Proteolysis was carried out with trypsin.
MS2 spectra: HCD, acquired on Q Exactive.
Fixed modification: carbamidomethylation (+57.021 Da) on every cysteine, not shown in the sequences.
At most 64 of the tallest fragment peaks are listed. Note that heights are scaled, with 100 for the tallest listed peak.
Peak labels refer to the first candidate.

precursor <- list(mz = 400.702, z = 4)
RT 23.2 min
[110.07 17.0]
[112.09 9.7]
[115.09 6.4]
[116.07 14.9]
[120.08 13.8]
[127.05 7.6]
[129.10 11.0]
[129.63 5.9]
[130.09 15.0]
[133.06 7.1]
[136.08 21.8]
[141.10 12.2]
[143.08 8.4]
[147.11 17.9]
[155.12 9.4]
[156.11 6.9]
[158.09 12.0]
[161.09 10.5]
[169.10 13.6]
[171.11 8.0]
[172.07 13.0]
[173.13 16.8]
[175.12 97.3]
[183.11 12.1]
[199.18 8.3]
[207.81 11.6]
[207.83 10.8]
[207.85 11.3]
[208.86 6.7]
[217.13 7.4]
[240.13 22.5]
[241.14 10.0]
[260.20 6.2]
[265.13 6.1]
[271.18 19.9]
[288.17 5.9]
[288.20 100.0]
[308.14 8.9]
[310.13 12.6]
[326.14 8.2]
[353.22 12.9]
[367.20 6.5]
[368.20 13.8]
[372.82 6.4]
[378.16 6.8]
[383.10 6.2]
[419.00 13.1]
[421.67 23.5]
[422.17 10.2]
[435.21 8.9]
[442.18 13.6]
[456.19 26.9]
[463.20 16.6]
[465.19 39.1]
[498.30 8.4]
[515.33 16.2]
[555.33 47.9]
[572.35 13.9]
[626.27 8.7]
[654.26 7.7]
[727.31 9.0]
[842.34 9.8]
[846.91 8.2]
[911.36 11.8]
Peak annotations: 175.12 (y1); 288.20 (y2); 515.33 (y4); 572.35 (y5); 326.14 (b3); 463.20 (b4); 626.27 (b5); 727.31 (b6); 842.34 (b7); 421.67 (b7 2+); 465.19 (b8 2+); 158.09 (y1-NH3); 271.18 (y2-NH3); 498.30 (y4-NH3); 555.33 (y5-NH3); 308.14 (b3-H2O); 911.36 (b8-H2O); 456.19 (b8-H2O 2+); 161.09 (a2); 435.21 (a4); 172.07 (internal-GN); 110.07 (imm. H); 112.09 (imm. R-NH3); 136.08 (imm. Y)
Top hit: STHHYTDSVGNILR - almost certain
Chemical formula: C68H106N22O23; Explained intensity: 58%; Backbone bonds with an ion: 10 of 13; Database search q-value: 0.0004; Neutral mass: 1598.779 Da; Residues the ladder does not order: S1-H3, N11-I12